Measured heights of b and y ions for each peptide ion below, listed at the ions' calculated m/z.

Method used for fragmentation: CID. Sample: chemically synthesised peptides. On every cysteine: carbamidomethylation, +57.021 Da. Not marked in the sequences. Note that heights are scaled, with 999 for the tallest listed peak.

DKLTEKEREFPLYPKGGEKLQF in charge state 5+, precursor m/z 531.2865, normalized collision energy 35
- 166.086(76) [y1]
- 239.138(1) [b6+++]
- 244.129(31) [b2]
- 268.166(10) [y4++]
- 282.152(3) [b7+++]
- 294.145(25) [y2]
- 294.155(25) [b5++]
- 332.687(1) [y5++]
- 334.186(9) [b8+++]
- 335.191(16) [y9+++]
- 357.213(26) [b3]
- 358.203(5) [b6++]
- 361.198(11) [y6++]
- 377.200(34) [b9+++]
- 389.545(53) [y10+++]
- 389.708(53) [y7++]
- 407.229(14) [y3]
- 422.724(14) [b7++]
- 426.223(69) [b10+++]
- 427.240(7) [y11+++]
- 453.756(123) [y8++]
- 458.574(465) [b11+++]
- 459.591(222) [y12+++]
- 496.268(251) [b12+++]
- 500.775(19) [b8++]
- 502.282(999) [y9++]
- 508.613(400) [y13+++]
- 535.324(16) [y4]
- 550.623(149) [b13+++]
- 551.628(39) [y14+++]
- 565.296(20) [b9++]
- 583.814(554) [y10++]
- 587.304(43) [b5]
- 603.661(374) [y15+++]
- 625.672(44) [b15+++]
- 638.830(246) [b10++]
- 640.356(192) [y11++]
- 646.676(152) [y16+++]
- 663.686(10) [b17+++]
- 664.366(59) [y5]
- 687.357(93) [b11++]
- 688.882(110) [y12++]
- 689.374(170) [y17+++]
- 706.700(105) [b18+++]
- 715.398(15) [b6]
- 721.388(50) [y6]
- 732.388(39) [y18+++]
- 743.899(926) [b12++]
- 749.399(20) [b19+++]
- 762.417(38) [y13++]
- 778.409(254) [y7]
- 787.093(61) [b20+++]
- 803.765(6) [y20+++]
- 825.430(352) [b13++]
- 826.938(17) [y14++]
- 844.441(4) [b7]
- 846.464(3) [y21+++]
- 873.957(23) [b14++]
- 904.988(2) [y15++]
- 906.504(15) [y8]
- 938.004(2) [b15++]
- 966.515(3) [b16++]
- 969.510(1) [y16++]
- 1003.557(13) [y9]
- 1033.557(13) [y17++]
- 1129.585(1) [b9]
- 1166.620(3) [y10]
- 1276.653(2) [b10]

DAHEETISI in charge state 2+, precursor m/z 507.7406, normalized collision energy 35
- 187.071(4) [b2]
- 219.134(691) [y2]
- 227.090(1) [b4++]
- 324.130(3) [b3]
- 332.218(51) [y3]
- 342.135(1) [b6++]
- 398.677(25) [b7++]
- 433.266(231) [y4]
- 442.193(300) [b8++]
- 450.227(3) [y8++]
- 453.173(5) [b4]
- 562.308(2) [y5]
- 582.215(47) [b5]
- 683.263(82) [b6]
- 691.351(2) [y6]
- 796.347(999) [b7]
- 828.410(2) [y7]
- 883.379(469) [b8]

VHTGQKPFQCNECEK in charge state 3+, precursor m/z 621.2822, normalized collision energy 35
- 218.597(1) [y3++]
- 237.135(169) [b2]
- 262.135(1) [b5++]
- 276.155(50) [y2]
- 338.182(26) [b3]
- 374.709(4) [b7++]
- 395.204(1) [b4]
- 420.155(2) [y6++]
- 436.186(19) [y3]
- 448.243(1) [b8++]
- 484.184(1) [y7++]
- 512.272(7) [b9++]
- 523.262(11) [b5]
- 565.229(11) [y4]
- 592.287(16) [b10++]
- 606.245(60) [y9++]
- 649.309(4) [b11++]
- 651.357(5) [b6]
- 670.292(36) [y10++]
- 679.272(12) [y5]
- 713.830(3) [b12++]
- 748.410(1) [b7]
- 762.832(279) [y12++]
- 793.846(9) [b13++]
- 813.356(999) [y13++]
- 839.302(19) [y6]
- 858.367(38) [b14++]
- 881.885(5) [y14++]
- 895.478(2) [b8]
- 967.361(11) [y7]
- 1023.537(1) [b9]
- 1114.429(4) [y8]
- 1211.482(21) [y9]
- 1339.577(1) [y10]

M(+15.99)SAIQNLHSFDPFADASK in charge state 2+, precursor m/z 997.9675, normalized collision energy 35
- 305.182(30) [y3]
- 306.112(19) [b3]
- 419.196(12) [b4]
- 420.209(33) [y4]
- 491.246(39) [y5]
- 499.235(8) [y9++]
- 499.740(8) [b9++]
- 547.254(18) [b5]
- 573.274(11) [b10++]
- 611.280(11) [y11++]
- 638.314(13) [y6]
- 661.297(30) [b6]
- 679.314(9) [b12++]
- 724.844(17) [y13++]
- 735.367(999) [y7]
- 752.848(15) [b13++]
- 774.381(92) [b7]
- 788.367(40) [b14++]
- 788.873(40) [y14++]
- 845.415(77) [y15++]
- 845.880(77) [b15++]
- 850.394(91) [y8]
- 880.934(89) [y16++]
- 881.399(89) [b16++]
- 911.440(157) [b8]
- 924.450(29) [y17++]
- 924.915(55) [b17++]
- 998.472(1) [b9]
- 1084.495(251) [y10]
- 1145.541(79) [b10]
- 1221.553(284) [y11]
- 1260.568(675) [b11]
- 1334.638(87) [y12]
- 1357.620(11) [b12]
- 1448.680(119) [y13]
- 1504.689(23) [b13]
- 1575.726(68) [b14]
- 1576.739(48) [y14]
- 1689.823(22) [y15]
- 1690.753(117) [b15]
- 1761.790(29) [b16]
- 1847.892(19) [y17]
- 1848.822(25) [b17]

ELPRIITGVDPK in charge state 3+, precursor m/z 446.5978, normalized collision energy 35
- 147.113(4) [y1]
- 180.100(1) [y3++]
- 229.634(3) [y4++]
- 243.134(40) [b2]
- 244.166(326) [y2]
- 258.145(12) [y5++]
- 305.190(3) [b5++]
- 308.669(194) [y6++]
- 359.193(16) [y3]
- 361.732(39) [b6++]
- 365.211(10) [y7++]
- 412.255(15) [b7++]
- 421.753(4) [y8++]
- 440.766(4) [b8++]
- 458.261(43) [y4]
- 490.300(28) [b9++]
- 496.288(4) [b4]
- 499.803(13) [y9++]
- 515.282(239) [y5]
- 547.814(105) [b10++]
- 548.330(532) [y10++]
- 596.340(4) [b11++]
- 604.872(5) [y11++]
- 609.372(6) [b5]
- 616.330(999) [y6]
- 722.456(13) [b6]
- 729.414(7) [y7]
- 823.504(4) [b7]
- 842.498(1) [y8]
- 880.525(1) [b8]

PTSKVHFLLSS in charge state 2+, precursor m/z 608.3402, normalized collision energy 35
- 193.082(22) [y2]
- 199.108(31) [b2]
- 257.155(7) [b5++]
- 286.140(13) [b3]
- 306.166(37) [y3]
- 352.192(5) [y6++]
- 399.219(65) [b7++]
- 414.235(48) [b4]
- 419.250(50) [y4]
- 455.761(119) [b8++]
- 509.290(44) [y9++]
- 512.303(602) [b9++]
- 555.819(999) [b10++]
- 559.814(124) [y10++]
- 566.318(88) [y5]
- 650.362(143) [b6]
- 703.377(97) [y6]
- 797.430(136) [b7]
- 802.446(48) [y7]
- 910.515(175) [b8]
- 930.541(17) [y8]
- 1017.573(91) [y9]
- 1023.599(76) [b9]
- 1110.631(12) [b10]
- 1118.620(31) [y10]

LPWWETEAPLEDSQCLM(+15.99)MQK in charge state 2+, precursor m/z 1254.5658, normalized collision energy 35
- 397.223(6) [b3]
- 406.212(19) [y3]
- 553.247(33) [y4]
- 583.303(40) [b4]
- 666.331(34) [y5]
- 699.807(7) [y11++]
- 712.345(56) [b5]
- 748.333(8) [y12++]
- 813.393(44) [b6]
- 826.362(45) [y6]
- 848.373(3) [y14++]
- 898.897(8) [y15++]
- 942.436(156) [b7]
- 954.421(23) [y7]
- 963.418(8) [y16++]
- 1013.473(299) [b8]
- 1041.453(187) [y8]
- 1056.458(60) [y17++]
- 1110.526(75) [b9]
- 1149.497(66) [y18++]
- 1156.479(160) [y9]
- 1223.609(136) [b10]
- 1285.522(76) [y10]
- 1352.652(55) [b11]
- 1398.606(18) [y11]
- 1467.679(70) [b12]
- 1495.659(999) [y12]
- 1554.711(16) [b13]
- 1566.696(408) [y13]
- 1682.770(23) [b14]
- 1695.739(73) [y14]
- 1796.786(138) [y15]
- 1842.800(10) [b15]
- 1925.829(64) [y16]
- 1955.884(20) [b16]

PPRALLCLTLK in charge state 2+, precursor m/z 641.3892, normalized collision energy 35
- 195.113(5) [b2]
- 260.197(404) [y2]
- 268.171(147) [b5++]
- 324.713(93) [b6++]
- 351.214(272) [b3]
- 361.245(374) [y3]
- 374.225(26) [y6++]
- 404.729(590) [b7++]
- 422.251(84) [b4]
- 430.767(24) [y7++]
- 461.271(386) [b8++]
- 466.286(95) [y8++]
- 474.329(208) [y4]
- 511.794(794) [b9++]
- 535.335(379) [b5]
- 544.336(614) [y9++]
- 568.336(558) [b10++]
- 592.863(668) [y10++]
- 634.359(258) [y5]
- 648.419(515) [b6]
- 747.443(137) [y6]
- 808.450(339) [b7]
- 860.527(105) [y7]
- 921.534(922) [b8]
- 931.565(238) [y8]
- 1022.582(738) [b9]
- 1087.666(48) [y9]
- 1135.666(999) [b10]
- 1184.718(83) [y10]

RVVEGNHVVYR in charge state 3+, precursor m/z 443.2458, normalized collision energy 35
- 175.119(36) [y1]
- 219.129(1) [y3++]
- 242.648(1) [b4++]
- 256.177(2) [b2]
- 268.663(4) [y4++]
- 271.158(8) [b5++]
- 328.180(4) [b6++]
- 337.193(114) [y5++]
- 338.182(65) [y2]
- 355.245(15) [b3]
- 394.214(10) [y6++]
- 396.709(340) [b7++]
- 422.725(132) [y7++]
- 437.251(999) [y3]
- 446.243(13) [b8++]
- 484.288(132) [b4]
- 487.246(18) [y8++]
- 495.778(36) [b9++]
- 536.319(277) [y4]
- 541.309(24) [b5]
- 577.309(22) [b10++]
- 586.315(16) [y10++]
- 655.352(171) [b6]
- 673.378(17) [y5]
- 787.421(2) [y6]
- 792.411(34) [b7]
- 844.442(3) [y7]
- 973.485(2) [y8]
- 990.548(1) [b9]
- 1072.553(1) [y9]

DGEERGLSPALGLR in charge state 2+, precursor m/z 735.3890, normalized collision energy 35
- 288.203(4) [y2]
- 302.098(5) [b3]
- 345.224(9) [y3]
- 357.219(5) [y7++]
- 379.177(8) [b7++]
- 431.141(8) [b4]
- 442.272(9) [y9++]
- 458.309(15) [y4]
- 471.220(19) [b9++]
- 506.738(6) [b10++]
- 520.322(106) [y10++]
- 529.346(10) [y5]
- 563.280(4) [b11++]
- 584.844(329) [y11++]
- 587.242(24) [b5]
- 591.791(12) [b12++]
- 626.398(48) [y6]
- 644.263(5) [b6]
- 648.333(10) [b13++]
- 649.365(11) [y12++]
- 677.875(999) [y13++]
- 713.430(97) [y7]
- 757.348(7) [b7]
- 826.515(16) [y8]
- 844.380(23) [b8]
- 883.536(81) [y9]
- 941.432(9) [b9]
- 1012.469(20) [b10]
- 1039.637(9) [y10]
- 1125.553(16) [b11]
- 1168.680(4) [y11]
- 1182.575(11) [b12]
- 1295.659(28) [b13]
- 1297.722(1) [y12]

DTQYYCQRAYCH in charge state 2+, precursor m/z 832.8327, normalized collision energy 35
- 316.107(179) [y2]
- 345.140(76) [b3]
- 417.687(2) [y6++]
- 479.171(106) [y3]
- 497.703(18) [y7++]
- 508.204(134) [b4]
- 550.208(100) [y4]
- 558.232(10) [b8++]
- 579.234(74) [y8++]
- 593.751(30) [b9++]
- 660.766(329) [y9++]
- 671.267(68) [b5]
- 675.283(16) [b10++]
- 706.309(230) [y5]
- 724.795(133) [y10++]
- 755.298(37) [b11++]
- 775.319(999) [y11++]
- 834.368(5) [y6]
- 959.356(11) [b7]
- 994.398(508) [y7]
- 1115.458(172) [b8]
- 1157.462(489) [y8]
- 1186.495(218) [b9]
- 1320.525(214) [y9]
- 1349.558(574) [b10]
- 1448.583(17) [y10]
- 1509.589(464) [b11]

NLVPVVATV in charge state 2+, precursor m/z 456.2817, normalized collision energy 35
- 219.134(200) [y2]
- 228.134(276) [b2]
- 290.171(557) [y3]
- 327.203(569) [b3]
- 389.239(237) [y4]
- 488.308(16) [y5]
- 523.324(357) [b5]
- 585.361(738) [y6]
- 622.392(999) [b6]
- 684.429(177) [y7]
- 693.429(377) [b7]
- 794.477(593) [b8]
- 797.513(48) [y8]

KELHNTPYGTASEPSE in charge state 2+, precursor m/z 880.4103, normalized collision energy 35
- 258.145(5) [b2]
- 332.145(536) [y3]
- 371.229(20) [b3]
- 461.188(33) [y4]
- 492.251(3) [b8++]
- 508.288(71) [b4]
- 548.220(22) [y5]
- 571.285(8) [b10++]
- 606.804(22) [b11++]
- 619.257(41) [y6]
- 622.331(70) [b5]
- 650.320(25) [b12++]
- 695.299(11) [y13++]
- 714.841(246) [b13++]
- 720.305(27) [y7]
- 723.378(319) [b6]
- 751.842(6) [y14++]
- 763.368(74) [b14++]
- 777.326(51) [y8]
- 806.884(134) [b15++]
- 816.363(39) [y15++]
- 820.431(13) [b7]
- 940.389(17) [y9]
- 983.495(142) [b8]
- 1037.442(444) [y10]
- 1040.516(64) [b9]
- 1138.490(94) [y11]
- 1141.564(137) [b10]
- 1212.601(204) [b11]
- 1252.533(47) [y12]
- 1299.633(120) [b12]
- 1389.592(60) [y13]
- 1428.675(999) [b13]
- 1502.676(31) [y14]
- 1525.728(1) [b14]
- 1612.760(1) [b15]
- 1631.718(10) [y15]

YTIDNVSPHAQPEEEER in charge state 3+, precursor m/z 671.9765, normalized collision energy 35
- 217.106(1) [y3++]
- 265.118(84) [b2]
- 281.627(1) [y4++]
- 304.162(14) [y2]
- 346.148(1) [y5++]
- 378.202(5) [b3]
- 394.675(24) [y6++]
- 433.204(8) [y3]
- 458.704(10) [y7++]
- 493.229(51) [b4]
- 494.223(20) [y8++]
- 514.246(4) [b9++]
- 549.764(10) [b10++]
- 562.752(151) [y9++]
- 607.272(27) [b5]
- 611.278(171) [y10++]
- 613.794(21) [b11++]
- 654.794(614) [y11++]
- 662.320(5) [b12++]
- 691.289(7) [y5]
- 704.329(168) [y12++]
- 706.341(41) [b6]
- 726.841(5) [b13++]
- 761.350(290) [y13++]
- 788.342(114) [y6]
- 791.363(7) [b14++]
- 793.373(17) [b7]
- 818.864(691) [y14++]
- 855.884(11) [b15++]
- 875.406(999) [y15++]
- 890.425(8) [b8]
- 916.401(38) [y7]
- 920.405(8) [b16++]
- 925.929(111) [y16++]
- 987.438(20) [y8]
- 1027.484(3) [b9]
- 1098.521(5) [b10]
- 1124.497(6) [y9]
- 1221.549(4) [y10]
- 1226.580(6) [b11]
- 1308.582(3) [y11]